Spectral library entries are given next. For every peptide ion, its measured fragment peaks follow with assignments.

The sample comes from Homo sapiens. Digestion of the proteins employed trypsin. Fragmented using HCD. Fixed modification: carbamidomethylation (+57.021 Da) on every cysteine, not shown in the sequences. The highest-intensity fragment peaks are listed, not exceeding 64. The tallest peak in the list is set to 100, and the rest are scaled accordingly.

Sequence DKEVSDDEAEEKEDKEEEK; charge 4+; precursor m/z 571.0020
102.0554 [66%] "immonium E",
129.1023 [100%] "y1-H2O",
130.0863 [24%] "y1-NH3",
131.0815 [19%],
133.1272 [10%],
137.1163 [16%],
147.1127 [20%] "y1",
159.0762 [27%],
173.0918 [18%],
183.1124 [11%],
185.0918 [33%],
201.0867 [20%],
201.1233 [21%],
203.0662 [14%],
209.0916 [19%],
226.1185 [27%] "b2-H2O",
240.1339 [26%],
242.1131 [13%],
244.1287 [21%] "b2",
245.0766 [19%],
258.1443 [23%] "y2-H2O",
260.1236 [13%],
272.1714 [54%],
276.1550 [22%] "y2",
286.1390 [16%],
318.0927 [14%] "SDD internal",
325.1505 [11%],
340.6411 [15%],
343.1602 [15%],
355.1603 [11%] "b3-H2O",
373.1712 [30%] "b3",
387.1873 [13%] "y3-H2O",
426.1984 [20%],
444.2079 [20%],
472.2395 [26%] "b4",
517.7518 [14%] "y8 2+",
531.9865 [12%],
532.6537 [15%],
534.2393 [21%] "y4",
537.9930 [19%],
538.3278 [65%],
559.2706 [10%] "b5",
573.2689 [13%] "y9-H2O 2+",
582.3025 [88%],
637.7899 [31%] "y10-H2O 2+",
646.7932 [20%] "y10 2+",
662.3325 [18%] "y5",
674.2986 [20%] "b6",
680.2756 [85%],
682.3140 [49%] "y11 2+",
683.3457 [12%],
737.8304 [19%] "y12-H2O 2+",
746.8369 [11%] "y12 2+",
777.3582 [12%] "y6",
781.3203 [15%],
784.3917 [16%],
789.3246 [31%] "b7",
804.3497 [20%] "y13 2+",
861.8615 [11%] "y14 2+",
882.3686 [12%],
888.3939 [13%] "y7-H2O",
905.3764 [15%] "y15 2+",
906.4041 [31%] "y7",
1034.4935 [12%] "y8"
Assignment confidence: confident, 99%

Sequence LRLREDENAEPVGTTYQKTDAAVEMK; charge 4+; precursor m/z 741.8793
129.1030 [54%] "y1-H2O",
130.0871 [15%] "y1-NH3",
136.0764 [46%] "immonium Y",
147.1136 [26%] "y1",
240.1347 [11%],
260.1444 [8%] "y2-H2O",
278.1546 [69%] "y2",
292.1304 [8%] "YQ internal",
299.0623 [15%],
389.1874 [20%] "y3-H2O",
392.2280 [40%] "b6 2+",
407.1975 [17%] "y3",
481.2660 [18%],
487.2539 [8%],
496.7586 [11%] "y9 2+",
506.2671 [14%] "y4",
549.2852 [23%] "b9 2+",
552.2805 [13%] "y10-NH3 2+",
555.2883 [14%],
577.3049 [8%] "y5",
580.2914 [8%] "y16 3+",
599.8151 [12%],
613.8129 [100%] "b10 2+",
642.3181 [11%] "y11 2+",
648.3431 [28%] "y6",
662.3428 [11%] "b11 2+",
698.3782 [9%],
711.8743 [45%] "b12 2+",
714.3738 [10%],
715.3673 [9%],
733.1195 [8%],
733.3735 [12%],
734.7111 [10%] "b19 3+",
737.3750 [27%] "p-H2O 4+",
737.6230 [55%] "p-NH3 4+",
737.8739 [60%] "p-NH3 4+ M+1",
763.3696 [29%] "y7",
768.8954 [12%],
773.0523 [20%] "b20 3+",
781.9017 [29%] "b14-H2O 2+",
790.9109 [26%] "b14 2+",
797.0712 [8%],
819.4226 [22%],
820.4131 [19%] "b22 3+",
827.4346 [15%],
832.4252 [41%] "b15-H2O 2+",
841.4320 [62%] "b15 2+",
864.4159 [87%] "y8",
869.9361 [14%] "y16 2+",
896.4524 [15%] "b24 3+",
901.4504 [8%],
908.9656 [23%],
913.9637 [9%] "b16-H2O 2+",
920.9525 [13%],
922.9654 [47%] "b16 2+",
961.5307 [14%],
972.9987 [11%],
986.9943 [82%] "b17 2+",
992.5151 [42%] "y9",
995.5063 [15%],
1051.0404 [10%] "b18 2+",
1092.5393 [8%],
1120.5579 [14%],
1283.6376 [8%] "y11"
Assignment confidence: confident, 99%